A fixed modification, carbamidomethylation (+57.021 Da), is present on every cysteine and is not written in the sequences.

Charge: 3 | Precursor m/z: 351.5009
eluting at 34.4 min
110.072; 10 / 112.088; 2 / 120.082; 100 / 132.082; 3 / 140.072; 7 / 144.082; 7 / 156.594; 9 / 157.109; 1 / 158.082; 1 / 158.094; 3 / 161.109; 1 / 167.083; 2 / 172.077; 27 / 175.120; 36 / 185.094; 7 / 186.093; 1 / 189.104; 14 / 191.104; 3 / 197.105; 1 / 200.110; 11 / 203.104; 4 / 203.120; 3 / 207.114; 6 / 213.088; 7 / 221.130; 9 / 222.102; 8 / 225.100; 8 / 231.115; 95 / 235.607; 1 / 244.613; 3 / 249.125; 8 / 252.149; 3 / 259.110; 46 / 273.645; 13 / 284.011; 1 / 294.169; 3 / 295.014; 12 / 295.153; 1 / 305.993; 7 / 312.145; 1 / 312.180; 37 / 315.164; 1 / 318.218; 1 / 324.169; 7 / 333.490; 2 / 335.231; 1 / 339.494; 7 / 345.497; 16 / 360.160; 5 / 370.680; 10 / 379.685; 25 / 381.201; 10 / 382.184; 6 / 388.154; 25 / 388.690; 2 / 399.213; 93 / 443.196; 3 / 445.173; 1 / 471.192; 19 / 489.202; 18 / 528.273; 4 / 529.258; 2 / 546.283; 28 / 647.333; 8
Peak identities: 120.082: imm(F), 399.213: y3+, 259.110: b2-H2O+, 312.180: y2+, 175.120: y1+, 546.283: y4+, 388.154: b3-H2O+, 379.685: y6-H2O++, 489.202: b4-H2O+, 345.497: parent-H2O+++, 273.645: y4++, 200.110: y3++, 110.072: imm(H), 381.201: y3-H2O+, 156.594: y2++, 647.333: y5+, 225.100: int. SH, 249.125: a2+, 324.169: y5++, 382.184: y3-NH3+, 528.273: y4-H2O+, 294.169: y2-H2O+, 191.104: y3-H2O++, 158.094: y1-NH3+, 529.258: y4-NH3+, 112.088: imm(R-NH3), 388.690: y6++, 197.105: int. SH-CO, 295.153: y2-NH3+, 315.164: y5-H2O++, 157.109: y1-H2O+
Hits:
- [Acetyl]-SFETFSHR (99%)
Formula: C47H65N13O15 | Precursor error: +8.1 ppm | Share of listed intensity explained: 65% | Bond coverage: 6 of 7 | Organism: Homo sapiens

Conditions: Species of origin: Homo sapiens. Proteolysis: trypsin. How were the ions fragmented? By HCD.